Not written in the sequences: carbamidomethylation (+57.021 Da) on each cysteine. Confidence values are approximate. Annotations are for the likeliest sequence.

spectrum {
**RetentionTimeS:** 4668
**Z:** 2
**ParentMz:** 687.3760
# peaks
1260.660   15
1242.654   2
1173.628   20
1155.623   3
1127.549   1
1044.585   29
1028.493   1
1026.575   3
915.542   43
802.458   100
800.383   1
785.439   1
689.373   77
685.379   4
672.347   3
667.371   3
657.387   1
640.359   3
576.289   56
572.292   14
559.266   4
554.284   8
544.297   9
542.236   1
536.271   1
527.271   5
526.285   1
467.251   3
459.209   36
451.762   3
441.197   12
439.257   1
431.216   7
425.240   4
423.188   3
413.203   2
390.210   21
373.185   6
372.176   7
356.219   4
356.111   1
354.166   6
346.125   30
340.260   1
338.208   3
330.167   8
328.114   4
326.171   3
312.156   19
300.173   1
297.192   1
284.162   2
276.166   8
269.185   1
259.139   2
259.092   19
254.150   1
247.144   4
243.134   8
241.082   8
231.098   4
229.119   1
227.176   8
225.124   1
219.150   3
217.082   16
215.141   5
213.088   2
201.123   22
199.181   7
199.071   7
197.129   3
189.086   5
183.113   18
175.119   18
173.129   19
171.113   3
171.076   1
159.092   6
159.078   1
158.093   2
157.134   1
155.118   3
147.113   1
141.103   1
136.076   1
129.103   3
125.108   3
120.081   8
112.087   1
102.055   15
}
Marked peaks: {"102.055": "imm(E)", "112.087": "imm(R-NH3)", "158.093": "y(1)-NH3", "159.092": "imm(W)", "173.129": "a(2)", "175.119": "y(1)", "183.113": "b(2)-H2O", "189.086": "internal-SE-CO", "199.071": "internal-SE-H2O", "199.181": "internal-II-CO", "201.123": "b(2)", "215.141": "internal-EI-CO", "217.082": "internal-SE", "225.124": "internal-EI-H2O", "227.176": "internal-II", "231.098": "internal-EE-CO", "241.082": "internal-EE-H2O", "243.134": "internal-EI", "259.092": "internal-EE", "259.139": "y(2)-NH3", "276.166": "y(2)", "300.173": "internal-LW", "312.156": "b(3)-H2O", "328.114": "internal-SEE-H2O", "330.167": "b(3)", "338.208": "internal-EII-H2O", "340.260": "internal-IIL", "346.125": "internal-SEE", "354.166": "internal-EEI-H2O", "356.219": "internal-EII", "372.176": "internal-EEI", "373.185": "y(3)-NH3", "390.210": "y(3)", "431.216": "a(4)", "441.197": "b(4)-H2O", "459.209": "b(4)", "544.297": "a(5)", "554.284": "b(5)-H2O", "559.266": "y(4)-NH3", "572.292": "b(5)", "576.289": "y(4)", "657.387": "a(6)", "667.371": "b(6)-H2O", "672.347": "y(5)-NH3", "685.379": "b(6)", "689.373": "y(5)", "802.458": "y(6)", "915.542": "y(7)", "1026.575": "y(8)-H2O", "1044.585": "y(8)", "1155.623": "y(9)-H2O", "1173.628": "y(9)", "1242.654": "y(10)-H2O", "1260.660": "y(10)"}
Suggested sequence: LSEEIILWNTR
Confidence: 99%
Modifications: none | Monoisotopic mass: 1372.7351 Da | Precursor mass error: +1.7 ppm | Backbone bonds with an ion: 10 of 10 | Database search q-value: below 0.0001 | Observed mass: 1372.737 Da

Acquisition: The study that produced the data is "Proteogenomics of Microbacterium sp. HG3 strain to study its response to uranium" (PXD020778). Sample from Microbacterium sp. Proteins were cut into peptides with trypsin. Acquired on Q Exactive HF.